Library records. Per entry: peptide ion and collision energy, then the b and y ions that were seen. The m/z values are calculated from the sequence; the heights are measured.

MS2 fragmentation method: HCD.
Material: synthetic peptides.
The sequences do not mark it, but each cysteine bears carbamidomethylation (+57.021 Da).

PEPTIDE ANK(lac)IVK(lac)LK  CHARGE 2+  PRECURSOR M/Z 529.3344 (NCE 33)
147.113 38 y1+
186.087 19 b2+
260.197 30 y2+
386.203 62 b3+
436.794 11 y6++
460.313 53 y3+
493.816 2 y7++
499.287 3 b4+
559.381 100 y4+
672.465 75 y5+
798.472 3 b6+
872.582 42 y6+
986.624 1 y7+

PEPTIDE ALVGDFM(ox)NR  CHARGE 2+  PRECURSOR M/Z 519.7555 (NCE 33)
175.119 20 y1+
185.128 74 b2+
284.197 3 b3+
289.162 5 y2+
349.650 2 y5++
427.695 8 y7++
436.197 7 y3+
583.266 27 y4+
698.293 16 y5+
755.314 100 y6+
854.383 53 y7+

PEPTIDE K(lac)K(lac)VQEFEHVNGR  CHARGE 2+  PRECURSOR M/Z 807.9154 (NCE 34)
175.119 32 y1+
232.140 11 y2+
346.183 30 y3+
401.239 64 b2+
445.252 18 y4+
500.308 28 b3+
558.265 4 y9++
582.311 39 y5+
607.799 5 y10++
628.366 5 b4+
707.857 7 y11++
711.353 16 y6+
757.409 4 b5+
858.422 35 y7+
987.464 36 y8+
1115.523 64 y9+
1170.579 6 b8+
1214.591 100 y10+
1269.647 4 b9+
1414.707 14 y11+

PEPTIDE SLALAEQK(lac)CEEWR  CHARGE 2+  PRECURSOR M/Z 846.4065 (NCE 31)
175.119 26 y1+
201.123 67 b2+
272.160 100 b3+
361.198 22 y2+
385.245 15 b4+
456.282 9 b5+
490.241 11 y3+
585.324 2 b6+
619.283 14 y4+
713.383 2 b7+
759.351 1 b12++
913.499 2 b8+
1107.489 1 y7+
1307.568 1 y9+
1331.615 1 b11+
1491.690 1 y11+

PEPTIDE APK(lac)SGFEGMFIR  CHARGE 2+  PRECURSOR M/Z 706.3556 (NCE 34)
169.097 9 b2+
175.119 16 y1+
288.203 4 y2+
369.213 35 b3+
435.271 3 y3+
456.245 4 b4+
622.311 2 y10++
623.333 15 y5+
670.837 32 y11++
752.376 11 y6+
899.444 12 y7+
956.466 39 y8+
1043.498 100 y9+
1243.614 38 y10+
1340.667 2 y11+

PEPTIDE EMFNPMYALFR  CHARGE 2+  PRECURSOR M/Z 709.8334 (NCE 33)
175.119 8 y1+
261.090 21 b2+
322.187 5 y2+
408.159 3 b3+
435.271 5 y3+
449.236 10 y7++
506.258 1 y8++
506.309 11 y4+
522.202 1 b4+
669.372 23 y5+
800.412 13 y6+
897.465 100 y7+
1011.508 27 y8+
1158.576 20 y9+